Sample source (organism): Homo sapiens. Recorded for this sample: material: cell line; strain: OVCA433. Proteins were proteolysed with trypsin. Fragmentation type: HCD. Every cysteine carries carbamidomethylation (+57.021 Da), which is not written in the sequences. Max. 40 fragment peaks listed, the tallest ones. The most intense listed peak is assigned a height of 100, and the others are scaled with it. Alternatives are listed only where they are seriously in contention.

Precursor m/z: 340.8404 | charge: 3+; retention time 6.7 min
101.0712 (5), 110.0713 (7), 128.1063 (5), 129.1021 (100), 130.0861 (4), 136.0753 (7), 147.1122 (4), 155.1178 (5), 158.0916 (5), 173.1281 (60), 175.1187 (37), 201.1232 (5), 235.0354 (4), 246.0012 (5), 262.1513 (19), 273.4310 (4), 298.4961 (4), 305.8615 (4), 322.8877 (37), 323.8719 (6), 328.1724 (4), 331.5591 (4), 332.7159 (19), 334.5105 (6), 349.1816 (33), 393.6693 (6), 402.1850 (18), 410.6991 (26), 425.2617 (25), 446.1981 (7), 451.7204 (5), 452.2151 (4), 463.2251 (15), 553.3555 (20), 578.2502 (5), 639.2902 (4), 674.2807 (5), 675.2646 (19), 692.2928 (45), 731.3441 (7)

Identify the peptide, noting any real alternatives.
* TVKNDNSSR | near certain

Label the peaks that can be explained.
173.1281 a2; 692.2928 y6; 175.1187 y1; 349.1816 y3; 410.6991 y7^2; 262.1513 y2; 675.2646 y6-NH3; 402.1850 y7-NH3^2; 463.2251 y4; 446.1981 y4-NH3; 578.2502 y5; 201.1232 b2; 451.7204 y8-NH3^2; 158.0916 y1-NH3; 674.2807 y6-H2O

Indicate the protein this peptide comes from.
Myosin-10 (MYH10, P35580), residues 233 to 241; number of other genes with the same peptide: 3.

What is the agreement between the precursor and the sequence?
From the calculated m/z, 340.8405, an error of -0.2 ppm follows.